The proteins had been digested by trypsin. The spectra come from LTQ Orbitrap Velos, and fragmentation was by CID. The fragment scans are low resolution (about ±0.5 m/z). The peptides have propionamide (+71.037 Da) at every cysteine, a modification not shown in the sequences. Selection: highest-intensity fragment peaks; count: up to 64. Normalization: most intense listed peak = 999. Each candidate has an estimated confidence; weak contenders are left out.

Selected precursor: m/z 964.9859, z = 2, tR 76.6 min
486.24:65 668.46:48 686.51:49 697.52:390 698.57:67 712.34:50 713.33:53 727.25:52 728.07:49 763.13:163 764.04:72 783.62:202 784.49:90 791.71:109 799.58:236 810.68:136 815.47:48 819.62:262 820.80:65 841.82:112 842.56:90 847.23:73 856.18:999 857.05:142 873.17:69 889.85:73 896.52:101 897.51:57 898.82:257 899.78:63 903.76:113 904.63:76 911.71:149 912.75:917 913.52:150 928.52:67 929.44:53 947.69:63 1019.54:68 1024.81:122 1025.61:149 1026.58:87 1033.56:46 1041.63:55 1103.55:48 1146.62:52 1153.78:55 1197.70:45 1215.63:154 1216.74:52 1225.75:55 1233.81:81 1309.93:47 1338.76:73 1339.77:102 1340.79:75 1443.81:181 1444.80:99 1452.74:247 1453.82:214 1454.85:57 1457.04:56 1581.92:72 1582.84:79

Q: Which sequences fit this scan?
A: LAWDPEALEKWIEELS
Reliability: 0.99
Other possibilities: none

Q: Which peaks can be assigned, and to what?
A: 856.18 b14^2+, 912.75 b15^2+, 1452.74 b12, 1453.82 b12 iso1, 783.62 b7, 1443.81 y12, 1025.61 b9, 791.71 b13^2+, 1339.77 b11, 896.52 b8, 1444.80 y12 iso1, 784.49 b7 iso1, 1026.58 b9 iso1, 1582.84 b13 iso1, 1340.79 b11 iso1, 1581.92 b13, 873.17 y14^2+, 486.24 b4, 897.51 b8 iso1, 1153.78 b10, 1146.62 y9, 712.34 b6, 1033.56 y8